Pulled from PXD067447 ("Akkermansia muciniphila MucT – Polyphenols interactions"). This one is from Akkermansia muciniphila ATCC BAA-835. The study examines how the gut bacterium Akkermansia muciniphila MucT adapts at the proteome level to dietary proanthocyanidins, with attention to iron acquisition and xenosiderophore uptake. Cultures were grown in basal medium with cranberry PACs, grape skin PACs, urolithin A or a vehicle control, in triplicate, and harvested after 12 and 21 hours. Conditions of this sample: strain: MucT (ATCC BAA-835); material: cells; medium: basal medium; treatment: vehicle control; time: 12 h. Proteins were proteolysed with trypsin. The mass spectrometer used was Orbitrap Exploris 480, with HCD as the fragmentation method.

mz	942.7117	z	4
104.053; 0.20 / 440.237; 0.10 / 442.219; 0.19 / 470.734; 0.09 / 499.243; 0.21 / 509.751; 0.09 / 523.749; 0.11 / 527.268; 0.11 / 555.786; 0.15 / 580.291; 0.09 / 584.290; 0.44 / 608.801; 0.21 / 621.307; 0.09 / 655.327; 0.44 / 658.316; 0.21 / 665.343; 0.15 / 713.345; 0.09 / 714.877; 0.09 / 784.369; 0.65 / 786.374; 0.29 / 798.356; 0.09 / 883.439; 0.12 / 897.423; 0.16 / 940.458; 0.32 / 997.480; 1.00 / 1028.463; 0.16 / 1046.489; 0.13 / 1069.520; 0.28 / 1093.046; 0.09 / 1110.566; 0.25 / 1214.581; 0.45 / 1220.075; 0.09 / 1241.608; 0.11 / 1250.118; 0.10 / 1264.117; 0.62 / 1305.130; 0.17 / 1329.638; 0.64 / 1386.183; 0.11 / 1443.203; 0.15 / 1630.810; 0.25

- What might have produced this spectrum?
  SLRADDQPYLGIVSDPRWDGEGVMIGGVEAGSGAHR - 99%

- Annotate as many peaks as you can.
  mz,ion
997.480,y11
784.369,y8
1329.638,b24++
1264.117,b23++
1214.581,b22++
584.290,y6
655.327,y7
940.458,y10
786.374,b7
1069.520,y21++
1630.810,b15
1110.566,y12
658.316,b6
608.801,b11++
499.243,y11++
104.053,imm M
442.219,b8++
1305.130,y26++
1443.203,b27++
555.786,y12++
665.343,b12++
1046.489,b9
527.268,y5
1241.608,y13
1386.183,b25++
523.749,b9++
440.237,y4
1220.075,y24++
580.291,b10++
621.307,y13++
1093.046,b19++
714.877,b13++
470.734,y10++
713.345,y21+++

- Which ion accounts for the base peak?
  The peak at m/z 997.480 belongs to y11, i.e. the last 11 residues (GGVEAGSGAHR), charge 1+.

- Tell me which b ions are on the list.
  b6, b7, b8, b9, b10, b11, b12, b13, b15, b19, b22, b23, b24, b25 and b27.